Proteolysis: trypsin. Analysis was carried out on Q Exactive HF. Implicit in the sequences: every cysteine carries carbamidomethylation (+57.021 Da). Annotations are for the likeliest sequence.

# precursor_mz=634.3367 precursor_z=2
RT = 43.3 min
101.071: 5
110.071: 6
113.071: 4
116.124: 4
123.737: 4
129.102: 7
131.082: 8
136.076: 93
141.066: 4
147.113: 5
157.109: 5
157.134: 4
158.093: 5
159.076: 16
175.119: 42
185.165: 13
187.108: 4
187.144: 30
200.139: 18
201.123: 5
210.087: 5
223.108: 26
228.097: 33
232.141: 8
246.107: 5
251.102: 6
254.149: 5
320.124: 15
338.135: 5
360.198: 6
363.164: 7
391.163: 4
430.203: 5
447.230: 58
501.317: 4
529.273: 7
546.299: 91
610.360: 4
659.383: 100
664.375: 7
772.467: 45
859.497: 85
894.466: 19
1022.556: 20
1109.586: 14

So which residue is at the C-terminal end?
That is arginine (R).

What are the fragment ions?
101.07 is Q immonium, 131.08 is a2, 136.08 is Y immonium, 141.07 is b2-H2O, 157.11 is y1-H2O, 158.09 is y1-NH3, 159.08 is b2, 175.12 is y1, 187.11 is internal VS, 201.12 is internal SL, 223.11 is internal SY-CO, 228.10 is b3-H2O, 232.14 is y2, 246.11 is b3, 251.10 is internal SY, 320.12 is internal SSY-H2O, 338.14 is internal SSY, 360.20 is y3, 391.16 is b4-H2O, 430.20 is y4-NH3, 447.23 is y4, 529.27 is y5-NH3, 546.30 is y5, 659.38 is y6, 772.47 is y7, 859.50 is y8, 1022.56 is y9, 1109.59 is y10

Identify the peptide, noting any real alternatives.
1. ASSYSLIVSQGR (prob. 99%)

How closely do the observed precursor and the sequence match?
+1.6 ppm, based on a calculated m/z of 634.3357.

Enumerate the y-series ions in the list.
y1, y2, y3, y4, y5, y6, y7, y8, y9 and y10.